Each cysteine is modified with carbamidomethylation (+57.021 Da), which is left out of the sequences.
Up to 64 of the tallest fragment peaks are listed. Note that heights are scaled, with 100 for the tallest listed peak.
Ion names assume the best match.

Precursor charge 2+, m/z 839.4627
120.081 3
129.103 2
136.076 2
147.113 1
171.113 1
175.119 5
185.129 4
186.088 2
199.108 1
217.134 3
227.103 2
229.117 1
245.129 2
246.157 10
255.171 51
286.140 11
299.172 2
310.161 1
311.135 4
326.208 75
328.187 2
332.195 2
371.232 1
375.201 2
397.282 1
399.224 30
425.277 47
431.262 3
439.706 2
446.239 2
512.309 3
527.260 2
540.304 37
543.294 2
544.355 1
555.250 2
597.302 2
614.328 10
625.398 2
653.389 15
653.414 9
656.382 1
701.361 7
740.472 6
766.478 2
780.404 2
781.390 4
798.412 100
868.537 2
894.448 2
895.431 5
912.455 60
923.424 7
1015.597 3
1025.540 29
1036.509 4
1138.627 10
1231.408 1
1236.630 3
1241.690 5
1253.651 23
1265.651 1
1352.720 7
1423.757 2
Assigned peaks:
171.113	int(AV)
175.119	y1
185.129	int(LA)
229.117	int(DL)
246.157	y2
255.171	b2
286.140	int(AVD)
326.208	b3
328.187	int(VDL)
375.201	y3
397.282	a4
399.224	int(LAVD)
425.277	b4
446.239	y4
512.309	a5
540.304	b5
597.302	y6-NH3
614.328	y6
625.398	a6
653.389	b6
701.361	y7
766.478	b7
780.404	y8-H2O
781.390	y8-NH3
798.412	y8
894.448	y9-H2O
895.431	y9-NH3
912.455	y9
1025.540	y10
1138.627	y11
1236.630	y12-NH3
1253.651	y12
1352.720	y13
1423.757	y14
Candidates:
  [Acetyl]-VLAVDLLNPSPAAEAR, probability 99%
Modified residues: acetylation on the N-terminus; Elemental formula: C74H124N20O24; Precursor mass error: +0.7 ppm; Share of listed intensity explained: 87%; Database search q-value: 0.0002; Protein: 40S ribosomal protein S27 (SMACR_01302, A0A8S8ZXK5); Neutral mass: 1676.911 Da; Order not fixed by the main ion series: V1-L2, P11-A12

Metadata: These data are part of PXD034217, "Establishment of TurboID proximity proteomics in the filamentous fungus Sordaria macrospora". Biological source: Sordaria macrospora. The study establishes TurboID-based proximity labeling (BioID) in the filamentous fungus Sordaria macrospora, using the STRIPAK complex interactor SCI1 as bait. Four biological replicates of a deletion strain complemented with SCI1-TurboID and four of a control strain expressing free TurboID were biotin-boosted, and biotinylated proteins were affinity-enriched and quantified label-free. Conditions of this sample: material: mycelium; medium: Sordaria Westergaard's medium with 50 nM biotin and 40 mg/L arginine; time: 4 days growth; treatment: biotin boost 10 µM, 30 min; extract: biotin affinity purification (Strep-Tactin). Peptides were generated by digestion with trypsin. For these measurements the instrument was Q Exactive HF. Peaks come from MaxQuant's processed lists, in which most multiply charged fragments are given as 1+.